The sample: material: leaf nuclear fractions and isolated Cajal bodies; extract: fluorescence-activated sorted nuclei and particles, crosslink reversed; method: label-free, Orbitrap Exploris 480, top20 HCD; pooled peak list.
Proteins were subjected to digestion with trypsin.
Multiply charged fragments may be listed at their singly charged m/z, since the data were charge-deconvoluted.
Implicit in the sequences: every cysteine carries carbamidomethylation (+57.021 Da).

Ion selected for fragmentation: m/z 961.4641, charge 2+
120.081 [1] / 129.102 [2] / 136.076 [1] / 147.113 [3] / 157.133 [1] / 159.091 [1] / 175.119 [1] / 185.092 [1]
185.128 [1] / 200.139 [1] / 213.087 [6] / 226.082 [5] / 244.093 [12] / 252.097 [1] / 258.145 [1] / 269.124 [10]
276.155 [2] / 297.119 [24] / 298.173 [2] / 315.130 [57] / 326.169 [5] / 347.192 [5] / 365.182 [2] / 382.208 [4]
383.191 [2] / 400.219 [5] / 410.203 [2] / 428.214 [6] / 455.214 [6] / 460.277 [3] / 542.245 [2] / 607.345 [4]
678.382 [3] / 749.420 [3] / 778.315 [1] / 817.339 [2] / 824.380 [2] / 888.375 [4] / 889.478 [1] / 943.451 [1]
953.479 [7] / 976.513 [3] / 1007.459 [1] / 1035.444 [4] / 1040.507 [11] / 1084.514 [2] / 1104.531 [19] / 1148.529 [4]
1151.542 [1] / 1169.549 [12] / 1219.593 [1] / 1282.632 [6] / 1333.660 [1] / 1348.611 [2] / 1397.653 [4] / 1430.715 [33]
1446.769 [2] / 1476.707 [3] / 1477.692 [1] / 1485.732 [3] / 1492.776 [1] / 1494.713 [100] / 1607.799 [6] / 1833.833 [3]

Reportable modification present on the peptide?
Yes, it has oxidation on M11.

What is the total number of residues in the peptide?
Number of residues: 18.

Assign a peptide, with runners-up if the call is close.
ENALPDIESGM(ox)AAFIAEK, 99%

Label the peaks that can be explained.
- y1, 147.113
- y2, 276.155
- y3, 347.192
- y4, 460.277
- y5, 607.345
- y6, 678.382
- y7, 749.420
- y9, 953.479
- y10, 1040.507
- y11, 1169.549
- y12, 1282.632
- y13, 1397.653
- y14, 1494.713
- y15, 1607.799
- b2, 244.093
- b3, 315.130
- b4, 428.214
- y1-H2O, 129.102
- y2-H2O, 258.145
- y9-CH4SO, 889.478
- y10-CH4SO, 976.513
- y11-H2O, 1151.542
- y13-CH4SO, 1333.660
- y14-CH4SO, 1430.715
- y14-H2O, 1476.707
- y14-NH3, 1477.692
- b2-H2O, 226.082
- b3-H2O, 297.119
- b4-H2O, 410.203
- a4, 400.219
- AL-CO internal, 157.133
- PD-CO internal, 185.092
- AL internal, 185.128
- PD internal, 213.087
- LPD internal, 326.169
- PDIE internal, 455.214
- PDIES internal, 542.245
- Imm-F, 120.081

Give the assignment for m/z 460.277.
It is y4 at m/z 460.277: the last 4 residues (IAEK), charge 1+.

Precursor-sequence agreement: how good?
Taking 961.4642 as the calculated m/z, the error equals -0.1 ppm.

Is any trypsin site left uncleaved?
None present.